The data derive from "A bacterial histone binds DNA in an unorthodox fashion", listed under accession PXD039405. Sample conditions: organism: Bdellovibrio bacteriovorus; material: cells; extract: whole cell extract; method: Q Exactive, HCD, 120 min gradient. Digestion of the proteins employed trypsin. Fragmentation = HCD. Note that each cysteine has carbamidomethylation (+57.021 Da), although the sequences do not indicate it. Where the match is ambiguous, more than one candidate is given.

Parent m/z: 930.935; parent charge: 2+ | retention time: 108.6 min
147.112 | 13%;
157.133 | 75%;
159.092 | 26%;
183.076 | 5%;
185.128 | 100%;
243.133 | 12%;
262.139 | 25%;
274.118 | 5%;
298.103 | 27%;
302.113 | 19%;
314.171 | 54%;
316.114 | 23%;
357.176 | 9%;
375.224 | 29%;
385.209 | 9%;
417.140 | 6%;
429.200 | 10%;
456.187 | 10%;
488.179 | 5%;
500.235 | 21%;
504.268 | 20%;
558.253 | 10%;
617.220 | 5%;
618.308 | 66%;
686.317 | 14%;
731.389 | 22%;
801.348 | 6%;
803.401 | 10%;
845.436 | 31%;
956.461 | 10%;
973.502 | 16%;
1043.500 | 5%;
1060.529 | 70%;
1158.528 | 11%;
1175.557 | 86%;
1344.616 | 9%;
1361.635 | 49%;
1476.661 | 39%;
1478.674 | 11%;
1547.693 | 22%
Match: ALEADWDSQNINELDK
Reliability: very high
Modified residues: none; Formula: C79H121N21O31; Measured neutral mass: 1859.855 Da; Order taken from the database: A1-L2
What each peak is:
147.112 | 13% (y1);
157.133 | 75% (a2);
159.092 | 26% (immonium W);
183.076 | 5% (none);
185.128 | 100% (b2);
243.133 | 12% (int LE);
262.139 | 25% (y2);
274.118 | 5% (int DW-CO);
298.103 | 27% (int EAD-H2O);
302.113 | 19% (int DW);
314.171 | 54% (b3);
316.114 | 23% (int EAD);
357.176 | 9% (int INE);
375.224 | 29% (y3);
385.209 | 9% (b4);
417.140 | 6% (int DWD);
429.200 | 10% (int LEAD);
456.187 | 10% (none);
488.179 | 5% (int ADWD);
500.235 | 21% (b5);
504.268 | 20% (y4);
558.253 | 10% (none);
617.220 | 5% (none);
618.308 | 66% (y5);
686.317 | 14% (b6);
731.389 | 22% (y6);
801.348 | 6% (b7);
803.401 | 10% (none);
845.436 | 31% (y7);
956.461 | 10% (y8-NH3);
973.502 | 16% (y8);
1043.500 | 5% (y9-NH3);
1060.529 | 70% (y9);
1158.528 | 11% (y10-NH3);
1175.557 | 86% (y10);
1344.616 | 9% (y11-NH3);
1361.635 | 49% (y11);
1476.661 | 39% (y12);
1478.674 | 11% (none);
1547.693 | 22% (y13)